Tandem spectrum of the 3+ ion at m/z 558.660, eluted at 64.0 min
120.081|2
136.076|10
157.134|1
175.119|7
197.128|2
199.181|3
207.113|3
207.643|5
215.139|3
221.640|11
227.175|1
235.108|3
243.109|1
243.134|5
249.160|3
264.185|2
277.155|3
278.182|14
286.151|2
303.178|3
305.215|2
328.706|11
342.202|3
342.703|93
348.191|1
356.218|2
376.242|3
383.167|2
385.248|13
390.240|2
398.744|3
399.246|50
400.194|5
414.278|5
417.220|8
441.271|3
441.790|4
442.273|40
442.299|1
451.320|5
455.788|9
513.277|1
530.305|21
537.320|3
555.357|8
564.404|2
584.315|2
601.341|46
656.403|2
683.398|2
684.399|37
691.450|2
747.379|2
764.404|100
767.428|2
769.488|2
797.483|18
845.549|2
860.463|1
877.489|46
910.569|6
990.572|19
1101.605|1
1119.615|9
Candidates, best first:
1. (tmtpro)-HLEIIYAINQR (99%)
PTMs: a TMTpro tag on the N-terminus; Cleavages seen: 10 of 10; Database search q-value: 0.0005; Measured neutral mass: 1672.958 Da; Order not fixed by the main ion series: none
Explained peaks:
- 136.08: imm(Y)
- 175.12: y1
- 199.18: II-CO internal
- 207.11: YA-CO internal
- 215.14: LE-CO internal
- 221.64: b1²⁺
- 227.18: II internal
- 235.11: YA internal
- 243.11: NQ internal
- 243.13: LE internal
- 249.16: IY-CO internal
- 277.16: IY internal
- 278.18: b2²⁺
- 286.15: y2-NH3
- 303.18: y2
- 305.22: intact tag
- 342.70: b3²⁺
- 348.19: IYA internal
- 356.22: LEI internal
- 390.24: b4-H2O²⁺
- 399.25: b4²⁺
- 400.19: y3-NH3
- 414.28: a1
- 417.22: y3
- 442.27: b1
- 455.79: b5²⁺
- 513.28: y4-NH3
- 530.31: y4
- 537.32: b6²⁺
- 555.36: b2
- 584.32: y5-NH3
- 601.34: y5
- 656.40: a3
- 684.40: b3
- 747.38: y6-NH3
- 764.40: y6
- 769.49: a4
- 797.48: b4
- 860.46: y7-NH3
- 877.49: y7
- 910.57: b5
- 990.57: y8
- 1101.61: y9-H2O
- 1119.62: y9

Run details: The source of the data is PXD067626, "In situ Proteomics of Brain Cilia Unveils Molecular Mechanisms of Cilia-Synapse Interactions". The sample was obtained from Mus musculus. Sample conditions: extract: streptavidin-enriched biotinylated proteins; fraction: fraction 9. Protease used: trypsin. Ions fragmented via HCD.